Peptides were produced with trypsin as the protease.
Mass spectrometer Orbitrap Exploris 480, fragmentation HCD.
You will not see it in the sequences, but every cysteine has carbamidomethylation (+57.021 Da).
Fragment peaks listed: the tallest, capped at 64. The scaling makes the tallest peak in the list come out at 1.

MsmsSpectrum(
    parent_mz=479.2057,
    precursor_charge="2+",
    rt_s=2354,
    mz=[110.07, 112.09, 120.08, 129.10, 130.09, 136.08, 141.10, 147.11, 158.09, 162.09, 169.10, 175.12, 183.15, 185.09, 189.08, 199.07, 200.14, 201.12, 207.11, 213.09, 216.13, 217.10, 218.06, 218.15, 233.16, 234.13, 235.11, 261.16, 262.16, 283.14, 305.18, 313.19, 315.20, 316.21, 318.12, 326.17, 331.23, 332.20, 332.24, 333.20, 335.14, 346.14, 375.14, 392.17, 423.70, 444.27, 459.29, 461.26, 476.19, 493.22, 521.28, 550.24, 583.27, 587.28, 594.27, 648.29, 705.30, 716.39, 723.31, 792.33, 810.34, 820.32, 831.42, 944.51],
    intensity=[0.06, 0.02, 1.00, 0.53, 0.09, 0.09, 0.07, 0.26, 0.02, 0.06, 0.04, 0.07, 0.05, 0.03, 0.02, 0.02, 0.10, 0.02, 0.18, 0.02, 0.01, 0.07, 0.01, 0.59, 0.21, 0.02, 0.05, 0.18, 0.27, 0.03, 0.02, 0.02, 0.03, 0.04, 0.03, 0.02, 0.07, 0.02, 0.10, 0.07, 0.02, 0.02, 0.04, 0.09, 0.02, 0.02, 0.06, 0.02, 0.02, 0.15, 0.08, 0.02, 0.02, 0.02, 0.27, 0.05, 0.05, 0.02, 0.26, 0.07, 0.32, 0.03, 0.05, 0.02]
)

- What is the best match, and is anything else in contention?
  FSETTGCR 99%

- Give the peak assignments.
  120.08 [immonium F] | 810.34 [y7] | 594.27 [y5] | 723.31 [y6] | 207.11 [a2] | 493.22 [y4] | 392.17 [y3] | 217.10 [b2-H2O] | 792.33 [y7-H2O] | 175.12 [y1] | 705.30 [y6-H2O] | 235.11 [b2] | 375.14 [y3-NH3] | 318.12 [y2-NH3] | 346.14 [b3-H2O] | 112.09 [immonium R-NH3] | 158.09 [y1-NH3] | 476.19 [y4-NH3] | 218.06 [internal GC]

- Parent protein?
  Aspartyl/asparaginyl beta-hydroxylase (Asph, Q8BSY0), residues 637 to 644.

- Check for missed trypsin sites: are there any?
  No site was missed.

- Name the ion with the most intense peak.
  What appears at m/z 120.08 is immonium F, namely the immonium ion of phenylalanine.